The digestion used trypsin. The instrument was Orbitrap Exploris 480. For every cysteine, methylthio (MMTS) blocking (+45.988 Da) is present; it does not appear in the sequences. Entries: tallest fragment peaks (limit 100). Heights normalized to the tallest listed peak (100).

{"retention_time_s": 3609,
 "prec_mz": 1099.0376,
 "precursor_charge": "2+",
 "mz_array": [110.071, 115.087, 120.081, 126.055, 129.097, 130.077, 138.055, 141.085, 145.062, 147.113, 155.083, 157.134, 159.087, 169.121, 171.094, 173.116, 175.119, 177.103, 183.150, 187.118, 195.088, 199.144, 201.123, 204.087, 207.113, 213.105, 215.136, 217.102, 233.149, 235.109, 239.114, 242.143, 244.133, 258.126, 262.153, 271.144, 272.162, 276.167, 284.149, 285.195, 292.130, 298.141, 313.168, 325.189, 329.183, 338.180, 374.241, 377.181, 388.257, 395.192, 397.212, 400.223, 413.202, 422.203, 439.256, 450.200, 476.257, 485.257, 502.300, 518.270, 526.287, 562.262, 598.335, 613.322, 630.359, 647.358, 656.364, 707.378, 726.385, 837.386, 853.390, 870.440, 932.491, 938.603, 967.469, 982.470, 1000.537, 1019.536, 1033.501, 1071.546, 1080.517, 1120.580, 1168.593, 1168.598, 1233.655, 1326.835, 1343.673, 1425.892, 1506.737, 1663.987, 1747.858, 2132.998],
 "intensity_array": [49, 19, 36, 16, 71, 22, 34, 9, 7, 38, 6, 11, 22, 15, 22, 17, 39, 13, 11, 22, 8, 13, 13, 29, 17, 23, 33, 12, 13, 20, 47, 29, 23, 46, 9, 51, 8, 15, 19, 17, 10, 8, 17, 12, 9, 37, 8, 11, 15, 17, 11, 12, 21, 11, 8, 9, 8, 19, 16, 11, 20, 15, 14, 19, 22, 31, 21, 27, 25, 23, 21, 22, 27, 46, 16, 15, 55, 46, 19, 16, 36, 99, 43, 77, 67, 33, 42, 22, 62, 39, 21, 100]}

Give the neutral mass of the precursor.
That works out to 2196.061 Da: (m/z − 1.00728) × 2.

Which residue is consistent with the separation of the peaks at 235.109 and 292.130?
The step is 57.021; glycine (G) has residue mass 57.021 and matches it.

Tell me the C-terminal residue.
Lysine, K.

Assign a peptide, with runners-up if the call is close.
* YAGSALQYEDVGEAIQNLQK, confident

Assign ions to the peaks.
147.113  y1
388.257  y3
502.300  y4
630.359  y5
1000.537  y9
1343.673  y12
1506.737  y13
235.109  b2
292.130  b3
450.200  b5
613.322  y5-NH3
837.386  b8-NH3
207.113  a2
422.203  a5